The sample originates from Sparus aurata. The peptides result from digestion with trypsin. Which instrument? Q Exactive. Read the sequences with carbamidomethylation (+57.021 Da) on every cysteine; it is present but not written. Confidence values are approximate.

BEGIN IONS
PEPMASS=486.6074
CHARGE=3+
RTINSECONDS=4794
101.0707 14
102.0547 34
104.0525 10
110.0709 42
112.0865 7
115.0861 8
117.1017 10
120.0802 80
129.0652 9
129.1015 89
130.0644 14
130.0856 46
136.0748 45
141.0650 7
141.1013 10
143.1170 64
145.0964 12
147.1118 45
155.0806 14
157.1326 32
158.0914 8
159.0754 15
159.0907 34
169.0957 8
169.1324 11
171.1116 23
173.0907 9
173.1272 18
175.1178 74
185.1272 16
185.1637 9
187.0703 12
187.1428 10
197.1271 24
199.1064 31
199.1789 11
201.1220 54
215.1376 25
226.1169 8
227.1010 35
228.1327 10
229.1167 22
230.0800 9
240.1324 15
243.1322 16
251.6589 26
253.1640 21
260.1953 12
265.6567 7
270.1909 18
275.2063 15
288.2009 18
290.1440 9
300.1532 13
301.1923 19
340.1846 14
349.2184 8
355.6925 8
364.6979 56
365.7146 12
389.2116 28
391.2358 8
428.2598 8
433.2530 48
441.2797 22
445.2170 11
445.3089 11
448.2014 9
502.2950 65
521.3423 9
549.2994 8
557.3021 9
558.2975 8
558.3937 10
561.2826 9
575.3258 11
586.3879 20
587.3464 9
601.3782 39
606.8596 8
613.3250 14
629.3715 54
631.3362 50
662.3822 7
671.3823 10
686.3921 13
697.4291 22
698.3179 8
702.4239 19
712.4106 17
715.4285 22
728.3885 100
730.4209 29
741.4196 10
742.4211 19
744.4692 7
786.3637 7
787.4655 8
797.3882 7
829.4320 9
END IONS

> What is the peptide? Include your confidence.
* LRYPVTPELVDR (secure, 99%)

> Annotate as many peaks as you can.
y6+ at 728.3885, y1+ at 175.1178, y4+ at 502.2950, y6++ at 364.6979, b5+ at 629.3715, y5+ at 631.3362, b3+ at 433.2530, immonium Y at 136.0748, a5+ at 601.3782, immonium E at 102.0547, b6+ at 730.4209, y3+ at 389.2116, b2-NH3+ at 253.1640, a6+ at 702.4239, b2+ at 270.1909, b6-H2O+ at 712.4106, PEL internal at 340.1846, y5-H2O+ at 613.3250, b6++ at 365.7146, y2+ at 290.1440, y7+ at 829.4320, y1-NH3+ at 158.0914, y6-H2O++ at 355.6925, immonium R-NH3 at 112.0865, b4++ at 265.6567

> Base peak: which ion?
m/z 728.3885 is identified as y6+, representing the last 6 residues (PELVDR), charge 1+.